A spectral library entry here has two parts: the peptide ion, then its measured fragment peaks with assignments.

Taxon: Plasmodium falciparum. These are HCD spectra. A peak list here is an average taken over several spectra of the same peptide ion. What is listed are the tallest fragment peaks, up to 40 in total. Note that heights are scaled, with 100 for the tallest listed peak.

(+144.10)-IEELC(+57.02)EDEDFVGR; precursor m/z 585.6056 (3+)
(102.055, 26) (Imm-E)
(110.072, 14)
(129.103, 13)
(133.044, 46) (Imm-C(cam))
(136.076, 19)
(145.109, 22) (intact tag)
(158.093, 9) (y1-NH3)
(175.120, 25) (y1)
(181.062, 7)
(185.093, 11)
(199.072, 15)
(215.115, 10) (y2-NH3)
(217.083, 10) (internal ED-CO)
(227.068, 14) (internal ED-H2O)
(230.199, 8) (a1)
(232.142, 37) (y2)
(235.109, 7) (internal DF-CO)
(245.078, 20) (internal ED)
(258.195, 18) (b1)
(263.104, 7) (internal DF)
(290.082, 9) (internal C(+57.02)E)
(291.217, 30)
(298.178, 10)
(331.211, 27) (y3)
(360.107, 8) (internal DED)
(387.239, 19) (b2)
(404.302, 10)
(405.111, 7) (internal C(+57.02)ED)
(478.281, 53) (y4)
(488.288, 9) (a3)
(501.356, 9)
(516.283, 100) (b3)
(593.308, 36) (y5)
(601.373, 8) (a4)
(629.368, 40) (b4)
(698.389, 15)
(704.342, 9) (y6-H2O)
(722.352, 20) (y6)
(837.380, 20) (y7)
(966.423, 10) (y8)
Posterior probability: 0.99